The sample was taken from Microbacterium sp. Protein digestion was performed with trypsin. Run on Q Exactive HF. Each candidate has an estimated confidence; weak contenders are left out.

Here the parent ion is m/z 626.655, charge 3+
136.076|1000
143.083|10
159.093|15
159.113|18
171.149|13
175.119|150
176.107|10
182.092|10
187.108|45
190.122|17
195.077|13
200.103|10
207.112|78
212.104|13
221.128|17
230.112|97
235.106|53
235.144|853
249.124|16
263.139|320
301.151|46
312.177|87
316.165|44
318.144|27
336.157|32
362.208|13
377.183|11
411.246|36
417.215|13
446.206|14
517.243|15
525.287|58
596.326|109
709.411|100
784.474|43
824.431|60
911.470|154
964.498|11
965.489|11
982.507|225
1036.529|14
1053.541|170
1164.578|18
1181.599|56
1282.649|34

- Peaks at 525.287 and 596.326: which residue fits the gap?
  The observed gap, 71.039, agrees with the residue mass of alanine (A), 71.037.

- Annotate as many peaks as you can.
  136.076 = immonium Y, 143.083 = internal-AA, 159.113 = internal-VS-CO, 175.119 = y1, 187.108 = internal-VS, 200.103 = internal-QA, 207.112 = internal-SF-CO, 212.104 = internal-TQ-H2O, 221.128 = internal-FT-CO, 230.112 = internal-TQ, 235.106 = internal-SF, 235.144 = a2, 249.124 = internal-FT, 263.139 = b2, 301.151 = internal-TQA, 312.177 = y2, 318.144 = internal-SFT-H2O, 336.157 = internal-SFT, 362.208 = b3, 377.183 = internal-FTQ, 411.246 = y3, 525.287 = y4, 596.326 = y5, 709.411 = y6, 824.431 = y7, 911.470 = y8, 964.498 = y9-H2O, 982.507 = y9, 1053.541 = y10, 1164.578 = y11-NH3, 1181.599 = y11

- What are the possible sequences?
  YVVSFTQAASDLANVHR
Est. probability: 99%

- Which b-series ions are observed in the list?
  b2 and b3.

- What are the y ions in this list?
  y1, y2, y3, y4, y5, y6, y7, y8, y9, y10 and y11.

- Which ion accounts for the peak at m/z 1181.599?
  At m/z 1181.599 the ion is y11, which denotes the last 11 residues (QAASDLANVHR), charge 1+.

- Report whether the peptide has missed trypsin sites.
  No.